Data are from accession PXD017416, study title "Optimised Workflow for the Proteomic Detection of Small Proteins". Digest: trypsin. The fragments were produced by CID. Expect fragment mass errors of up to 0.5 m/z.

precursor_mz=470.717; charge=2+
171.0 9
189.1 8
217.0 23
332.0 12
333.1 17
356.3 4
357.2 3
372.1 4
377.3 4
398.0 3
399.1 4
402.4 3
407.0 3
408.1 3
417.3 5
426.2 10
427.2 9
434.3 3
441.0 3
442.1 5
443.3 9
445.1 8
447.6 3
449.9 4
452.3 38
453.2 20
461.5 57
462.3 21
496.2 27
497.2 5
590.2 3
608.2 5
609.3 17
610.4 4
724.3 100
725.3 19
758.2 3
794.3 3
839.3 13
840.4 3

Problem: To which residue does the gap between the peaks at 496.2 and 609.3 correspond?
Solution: The peaks are 113.1 apart, matching leucine or isoleucine (L/I) with residue mass 113.1.

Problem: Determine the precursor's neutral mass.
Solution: 939.419 Da; that is (m/z − 1.00728) times 2.

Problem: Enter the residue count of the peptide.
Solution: 8 residues long.

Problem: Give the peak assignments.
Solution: y3 = 333.1, y4 = 496.2, y5 = 609.3, y6 = 724.3, y7 = 839.3, b2 = 217.0, b3 = 332.0, b4 = 445.1, b5 = 608.2, b7 = 794.3, b5-H2O = 590.2, a2 = 189.1, precursor-H2O^2+ = 461.5, y4 iso1 = 497.2, y5 iso1 = 610.4, y6 iso1 = 725.3, y7 iso1 = 840.4

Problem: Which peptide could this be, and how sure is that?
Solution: TDDLYGEK
Match confidence: 0.99